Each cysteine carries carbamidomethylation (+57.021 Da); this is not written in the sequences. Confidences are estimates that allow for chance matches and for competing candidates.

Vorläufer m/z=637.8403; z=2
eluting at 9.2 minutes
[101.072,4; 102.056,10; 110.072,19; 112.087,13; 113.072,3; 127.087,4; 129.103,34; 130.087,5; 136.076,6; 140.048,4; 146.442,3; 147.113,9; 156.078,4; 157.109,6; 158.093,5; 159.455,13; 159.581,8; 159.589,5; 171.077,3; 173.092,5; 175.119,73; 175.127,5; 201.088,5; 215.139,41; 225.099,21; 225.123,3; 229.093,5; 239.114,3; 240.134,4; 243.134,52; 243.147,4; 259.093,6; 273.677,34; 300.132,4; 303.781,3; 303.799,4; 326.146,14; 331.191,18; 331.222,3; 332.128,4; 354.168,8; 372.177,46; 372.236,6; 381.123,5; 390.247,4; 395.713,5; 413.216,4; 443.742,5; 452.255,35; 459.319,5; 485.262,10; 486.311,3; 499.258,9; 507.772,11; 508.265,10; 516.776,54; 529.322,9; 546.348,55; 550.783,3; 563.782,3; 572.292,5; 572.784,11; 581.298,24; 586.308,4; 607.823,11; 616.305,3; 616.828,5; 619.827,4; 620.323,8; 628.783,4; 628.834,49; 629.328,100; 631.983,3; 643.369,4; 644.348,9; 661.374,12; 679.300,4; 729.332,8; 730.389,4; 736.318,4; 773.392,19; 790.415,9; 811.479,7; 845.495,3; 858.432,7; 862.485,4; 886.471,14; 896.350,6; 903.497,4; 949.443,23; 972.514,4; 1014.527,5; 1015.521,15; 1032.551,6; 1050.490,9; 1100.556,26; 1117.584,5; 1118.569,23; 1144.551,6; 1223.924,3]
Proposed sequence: LEELEDSKRR
Confidence: near certain, 99%
Could also be: none in contention
Modifications: none; Chemical formula: C52H91N17O20; Calculated monoisotopic mass: 1273.6626 Da; Bonds covered: 9 of 9; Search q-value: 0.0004; Protein: Myosin heavy chain, striated muscle-like isoform X1 (LOC116299520, A0A6P8IE54); Protein positions: 1373-1382
Annotated peaks: 175.12 (y1), 331.22 (y2), 459.32 (y3), 546.35 (y4), 661.37 (y5), 331.19 (y5++), 790.42 (y6), 395.71 (y6++), 903.50 (y7), 452.26 (y7++), 1032.55 (y8), 516.78 (y8++), 581.30 (y9++), 243.13 (b2), 372.18 (b3), 485.26 (b4), 729.33 (b6), 1100.56 (b9), 550.78 (b9++), 157.11 (y1-H2O), 158.09 (y1-NH3), 529.32 (y4-NH3), 643.37 (y5-H2O), 644.35 (y5-NH3), 773.39 (y6-NH3), 886.47 (y7-NH3), 443.74 (y7-NH3++), 1014.53 (y8-H2O), 1015.52 (y8-NH3), 507.77 (y8-H2O++), 508.27 (y8-NH3++), 1144.55 (y9-NH3), 572.29 (y9-H2O++), 572.78 (y9-NH3++), 225.12 (b2-H2O), 354.17 (b3-H2O), 215.14 (a2), 628.83 (parent-H2O++), 629.33 (parent-NH3++), 259.09 (internal EE), 372.24 (internal SKR), 102.06 (imm E), 112.09 (imm R-NH3)

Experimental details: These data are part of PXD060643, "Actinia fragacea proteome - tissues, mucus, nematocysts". This one is from Actinia fragacea. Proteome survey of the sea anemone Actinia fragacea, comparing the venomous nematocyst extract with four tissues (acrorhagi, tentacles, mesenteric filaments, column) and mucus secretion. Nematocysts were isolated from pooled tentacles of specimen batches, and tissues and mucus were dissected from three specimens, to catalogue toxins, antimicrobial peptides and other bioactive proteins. Recorded for this sample: extract: SDT buffer protein extract, trypsin digest. Protein digestion was performed with trypsin. Instrument: Q Exactive HF, HCD.